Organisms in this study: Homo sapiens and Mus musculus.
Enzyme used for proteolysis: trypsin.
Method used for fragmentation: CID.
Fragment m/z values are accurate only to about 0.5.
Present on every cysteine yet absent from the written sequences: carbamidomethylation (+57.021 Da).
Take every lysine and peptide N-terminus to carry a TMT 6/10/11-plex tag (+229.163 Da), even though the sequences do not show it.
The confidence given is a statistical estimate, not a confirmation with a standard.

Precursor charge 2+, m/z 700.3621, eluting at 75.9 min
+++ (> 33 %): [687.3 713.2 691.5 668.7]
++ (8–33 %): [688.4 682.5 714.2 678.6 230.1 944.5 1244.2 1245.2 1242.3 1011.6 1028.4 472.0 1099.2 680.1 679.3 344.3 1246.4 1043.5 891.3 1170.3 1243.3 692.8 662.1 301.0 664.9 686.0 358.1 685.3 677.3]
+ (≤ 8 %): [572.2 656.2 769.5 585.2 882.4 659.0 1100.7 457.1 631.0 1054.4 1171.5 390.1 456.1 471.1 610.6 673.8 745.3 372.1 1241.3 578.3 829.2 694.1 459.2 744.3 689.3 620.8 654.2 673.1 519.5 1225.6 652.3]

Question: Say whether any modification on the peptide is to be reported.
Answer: No, none.

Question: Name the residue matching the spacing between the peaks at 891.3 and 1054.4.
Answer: Peak-to-peak difference 163.1; matches tyrosine (Y), residue mass 163.1.

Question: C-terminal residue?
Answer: Arginine, symbol R.

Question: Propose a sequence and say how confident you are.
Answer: AASLDGFYNGR
Confidence: secure, 99%
Competing matches: nothing close

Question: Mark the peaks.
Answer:
- 687.3: b5
- 713.2: y6
- 691.5: parent-H2O++
- 688.4: b5 M+1
- 714.2: y6 M+1
- 1028.4: y9
- 891.3: b7
- 301.0: b1
- 572.2: b4
- 656.2: y5
- 1054.4: b8
- 471.1: y8++
- 372.1: b2
- 459.2: b3
- 744.3: b6
- 1225.6: b10